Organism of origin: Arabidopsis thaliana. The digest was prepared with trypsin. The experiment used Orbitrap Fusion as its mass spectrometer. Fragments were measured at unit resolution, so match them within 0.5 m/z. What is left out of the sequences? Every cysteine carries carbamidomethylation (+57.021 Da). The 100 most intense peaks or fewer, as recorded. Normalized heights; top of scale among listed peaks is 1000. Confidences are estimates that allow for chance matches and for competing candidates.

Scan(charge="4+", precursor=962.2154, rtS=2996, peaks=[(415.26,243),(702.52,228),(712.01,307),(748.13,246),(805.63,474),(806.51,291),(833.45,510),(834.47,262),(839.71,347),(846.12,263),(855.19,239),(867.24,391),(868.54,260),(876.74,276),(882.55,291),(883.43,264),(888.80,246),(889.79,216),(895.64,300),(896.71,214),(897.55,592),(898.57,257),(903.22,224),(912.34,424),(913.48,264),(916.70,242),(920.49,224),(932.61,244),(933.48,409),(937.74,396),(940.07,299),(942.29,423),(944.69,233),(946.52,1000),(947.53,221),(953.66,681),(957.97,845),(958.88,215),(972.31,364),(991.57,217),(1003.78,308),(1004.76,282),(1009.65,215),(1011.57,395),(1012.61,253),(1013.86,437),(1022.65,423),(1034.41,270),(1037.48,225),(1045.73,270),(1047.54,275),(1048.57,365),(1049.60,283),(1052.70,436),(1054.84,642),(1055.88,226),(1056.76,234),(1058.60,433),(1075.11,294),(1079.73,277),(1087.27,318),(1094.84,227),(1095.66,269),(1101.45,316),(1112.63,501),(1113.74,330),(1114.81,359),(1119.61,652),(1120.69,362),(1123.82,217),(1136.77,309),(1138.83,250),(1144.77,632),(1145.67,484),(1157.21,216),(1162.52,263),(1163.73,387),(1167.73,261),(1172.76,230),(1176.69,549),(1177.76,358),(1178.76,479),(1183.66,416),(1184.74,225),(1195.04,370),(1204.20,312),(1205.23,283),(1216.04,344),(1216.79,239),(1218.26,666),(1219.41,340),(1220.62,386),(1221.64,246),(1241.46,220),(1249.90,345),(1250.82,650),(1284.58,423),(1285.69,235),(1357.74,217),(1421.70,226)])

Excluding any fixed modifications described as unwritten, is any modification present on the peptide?
Yes, the peptide carries oxidation on M30.

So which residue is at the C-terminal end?
Arginine [R].

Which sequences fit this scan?
VTLTMKEEDDGKFDETTTQGVVHTATNPFM[Oxidation]LAFR
Match probability: 99%

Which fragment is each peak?
415.26  b4
748.13  b13^2
805.63  b14^2
876.74  y23^3
897.55  y7
898.57  y7 iso1
903.22  y16^2
912.34  b25^3
920.49  b16^2
932.61  b8
953.66  y17^2
957.97  precursor-H2O^4
972.31  y26^3
1011.57  y8
1012.61  y8 iso1
1047.54  b9
1054.84  y19^2
1112.63  y9
1113.74  y9 iso1
1162.52  b10
1163.73  b21^2
1176.69  y21^2
1183.66  y10
1184.74  y10 iso1
1249.90  y33^3 or y22^2
1284.58  y11
1285.69  y11 iso1
1421.70  y12

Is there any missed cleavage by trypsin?
Yes: after K6 and K12 (2 in all).

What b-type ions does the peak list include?
b4, b8, b9, b10, b13, b14, b16, b21 and b25.

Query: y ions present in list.
y7, y8, y9, y10, y11, y12, y16, y17, y19, y21, y23 and y26.

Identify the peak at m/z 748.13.
The ion b13^2 accounts for m/z 748.13: the first 13 residues (VTLTMKEEDDGKF), charge 2+.